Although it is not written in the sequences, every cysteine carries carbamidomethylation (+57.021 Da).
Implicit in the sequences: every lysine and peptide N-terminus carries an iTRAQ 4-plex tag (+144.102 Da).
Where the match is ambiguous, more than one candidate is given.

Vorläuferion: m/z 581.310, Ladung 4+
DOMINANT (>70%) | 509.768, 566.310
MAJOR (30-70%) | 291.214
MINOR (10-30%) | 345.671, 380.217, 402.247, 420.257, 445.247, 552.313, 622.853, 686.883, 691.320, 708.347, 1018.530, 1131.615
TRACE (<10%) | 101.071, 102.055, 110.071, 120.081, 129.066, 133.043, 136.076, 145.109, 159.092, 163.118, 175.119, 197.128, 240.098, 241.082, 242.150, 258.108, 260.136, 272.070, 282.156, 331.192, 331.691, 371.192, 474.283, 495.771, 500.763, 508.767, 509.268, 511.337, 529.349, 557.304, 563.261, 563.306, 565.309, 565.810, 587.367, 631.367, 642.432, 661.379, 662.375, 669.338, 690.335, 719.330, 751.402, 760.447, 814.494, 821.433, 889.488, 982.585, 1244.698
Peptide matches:
1) DKEVEELLQEIQCEK	confident
Modified residues: only the fixed ones | Formula: C91[13C]9H168N23[15N]3O34S | Theoretical neutral mass: 2321.2150 Da | Share of listed intensity explained: 73% | Bonds covered: 12 of 14 | Precursor neutral mass: 2321.211 Da | Residues whose order the peaks leave open: K2-E3, Q12-C13
Assigned peaks:
509.768: b6^2
566.310: b7^2
291.214: y1
1018.530: b6
691.320: y4-17
708.347: y4
1131.615: b7
420.257: y2
622.853: b8^2
445.247: b5^2
686.883: b9^2
345.671: y4-18^2
402.247: y2-18
101.071: immonium Q
690.335: y4-18
258.108: internal QE
889.488: b5
242.150: internal LQ
102.055: immonium E
1244.698: b8
145.109: tag ion
760.447: b4
661.379: b3
557.304: b7-18^2
751.402: b10^2
821.433: y5
240.098: internal QE-18
331.192: b3^2
371.192: internal LQE
500.763: b6-18^2
133.043: immonium C(cam)
563.261: y3-17
260.136: b1

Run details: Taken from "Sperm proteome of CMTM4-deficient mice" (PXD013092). Species: Mus musculus. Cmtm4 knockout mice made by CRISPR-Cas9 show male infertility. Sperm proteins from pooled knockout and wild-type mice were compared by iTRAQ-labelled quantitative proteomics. Recorded for this sample: material: sperm; itraq mix: Cmtm4 knockout and wild type. Proteins were cut into peptides with trypsin. The experiment used Q Exactive as its mass spectrometer.